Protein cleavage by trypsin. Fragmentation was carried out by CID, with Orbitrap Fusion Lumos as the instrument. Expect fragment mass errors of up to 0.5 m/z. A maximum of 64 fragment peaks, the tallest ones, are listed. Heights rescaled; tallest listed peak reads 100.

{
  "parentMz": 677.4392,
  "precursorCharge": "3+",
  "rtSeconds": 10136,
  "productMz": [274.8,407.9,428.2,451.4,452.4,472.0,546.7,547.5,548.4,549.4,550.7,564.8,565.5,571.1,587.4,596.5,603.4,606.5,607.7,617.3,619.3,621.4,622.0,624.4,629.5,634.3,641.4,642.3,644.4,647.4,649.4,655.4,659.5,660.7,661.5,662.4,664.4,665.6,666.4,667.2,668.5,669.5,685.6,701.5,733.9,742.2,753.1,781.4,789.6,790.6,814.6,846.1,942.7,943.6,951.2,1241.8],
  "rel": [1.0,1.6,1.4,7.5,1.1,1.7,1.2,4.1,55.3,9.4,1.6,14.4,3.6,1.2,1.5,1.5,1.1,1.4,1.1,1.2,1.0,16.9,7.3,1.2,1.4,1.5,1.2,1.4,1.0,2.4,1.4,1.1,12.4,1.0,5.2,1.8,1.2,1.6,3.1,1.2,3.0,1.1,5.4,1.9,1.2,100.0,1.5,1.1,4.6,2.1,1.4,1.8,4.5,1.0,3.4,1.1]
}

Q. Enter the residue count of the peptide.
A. 12 residues long.

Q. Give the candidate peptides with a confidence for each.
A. [TMTpro]-ILAVLQWLQLPK[TMTpro]
How sure: 99%
Other contenders: none

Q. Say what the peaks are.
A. 451.4 -> y1; 452.4 -> y1 isotope; 548.4 -> y2; 549.4 -> y2 isotope; 564.8 -> b7++; 621.4 -> b8++; 661.5 -> y3; 662.4 -> y3 isotope; 685.6 -> b9++; 742.2 -> b10++; 789.6 -> y4; 942.7 -> b6; 943.6 -> b6 isotope

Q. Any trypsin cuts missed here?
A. None present.